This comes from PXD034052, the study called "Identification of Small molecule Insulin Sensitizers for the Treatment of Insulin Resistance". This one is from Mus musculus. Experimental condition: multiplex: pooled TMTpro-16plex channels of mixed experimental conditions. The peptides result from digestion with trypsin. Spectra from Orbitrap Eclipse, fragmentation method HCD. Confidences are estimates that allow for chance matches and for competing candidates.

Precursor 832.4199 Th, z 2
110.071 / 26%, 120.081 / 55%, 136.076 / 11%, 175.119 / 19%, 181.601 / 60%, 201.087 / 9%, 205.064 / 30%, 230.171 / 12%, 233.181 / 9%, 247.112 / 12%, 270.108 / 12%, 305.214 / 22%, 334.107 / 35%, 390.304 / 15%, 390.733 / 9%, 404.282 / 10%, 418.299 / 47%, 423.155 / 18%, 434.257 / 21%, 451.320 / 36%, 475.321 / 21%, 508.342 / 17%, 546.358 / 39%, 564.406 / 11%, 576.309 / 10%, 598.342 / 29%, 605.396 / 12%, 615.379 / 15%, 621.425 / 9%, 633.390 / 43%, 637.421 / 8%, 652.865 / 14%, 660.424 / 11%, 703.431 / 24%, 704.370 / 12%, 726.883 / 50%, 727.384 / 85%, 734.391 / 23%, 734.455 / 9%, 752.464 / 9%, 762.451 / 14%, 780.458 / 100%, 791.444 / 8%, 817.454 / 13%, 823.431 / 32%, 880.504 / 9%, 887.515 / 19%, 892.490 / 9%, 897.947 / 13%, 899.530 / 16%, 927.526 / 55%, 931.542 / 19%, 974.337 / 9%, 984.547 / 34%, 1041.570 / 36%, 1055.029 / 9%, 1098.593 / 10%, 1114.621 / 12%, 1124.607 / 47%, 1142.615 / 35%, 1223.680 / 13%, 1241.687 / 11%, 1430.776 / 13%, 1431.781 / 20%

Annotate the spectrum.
{"y4": 423.155, "b1": 418.299, "b2": 546.358, "b3": 633.390, "b4": 780.458, "b5": 927.526, "b6": 984.547, "b7": 1041.570, "b8": 1142.615, "b9": 1241.687, "y2-H2O": 201.087, "b3-H2O": 615.379, "b4-H2O": 762.451, "b8-H2O": 1124.607, "b9-H2O": 1223.680, "a1": 390.304, "a3": 605.396, "a4": 752.464, "a5": 899.530, "a8": 1114.621, "int M(+15.99)G": 205.064, "int VM(+15.99)": 247.112, "int M(+15.99)GE": 334.107, "F immonium": 120.081, "tag ion": 305.214}

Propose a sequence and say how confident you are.
(+304.21)-LQSFFGGTVM(+15.99)GEA [secure]

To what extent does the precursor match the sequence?
Since the calculated m/z is 832.4197, the error works out to +0.3 ppm.

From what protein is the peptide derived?
Integrin alpha-3 (Itga3, Q62470), residues 773 to 785.